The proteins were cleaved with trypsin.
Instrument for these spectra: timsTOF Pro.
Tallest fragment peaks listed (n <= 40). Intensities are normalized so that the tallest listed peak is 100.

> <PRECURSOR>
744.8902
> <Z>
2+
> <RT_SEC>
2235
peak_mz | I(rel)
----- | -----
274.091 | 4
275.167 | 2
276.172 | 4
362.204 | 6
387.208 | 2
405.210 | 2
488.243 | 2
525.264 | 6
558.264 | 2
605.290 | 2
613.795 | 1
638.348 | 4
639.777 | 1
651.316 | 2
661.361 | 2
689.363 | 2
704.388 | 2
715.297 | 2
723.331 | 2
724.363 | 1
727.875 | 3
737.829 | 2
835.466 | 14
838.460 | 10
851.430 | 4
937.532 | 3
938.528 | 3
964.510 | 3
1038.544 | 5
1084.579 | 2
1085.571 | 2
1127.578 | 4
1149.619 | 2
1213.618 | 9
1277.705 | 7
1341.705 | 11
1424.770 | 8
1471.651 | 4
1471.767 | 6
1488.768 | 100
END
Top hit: FKEM[Oxidation]VTVLYSQK, near certain, 99%
Formula: C68H109N15O20S
Calculated monoisotopic mass: 1487.7694 Da
Precursor error: -2.4 ppm
Bonds covered: 9 of 11
Observed mass: 1487.766 Da
Order not fixed by the main ion series: T6-V7, Q11-K12
Identified fragments:
275.167 → y2
276.172 → b2
362.204 → y3
387.208 → b3-H2O
405.210 → b3
525.264 → y4
638.348 → y5
651.316 → b5
838.460 → y7
851.430 → b7
937.532 → y8
938.528 → y8 isotope
964.510 → b8
1084.579 → y9
1127.578 → b9
1149.619 → y10-CH4SO
1213.618 → y10
1277.705 → y11-CH4SO
1341.705 → y11
1488.768 → prec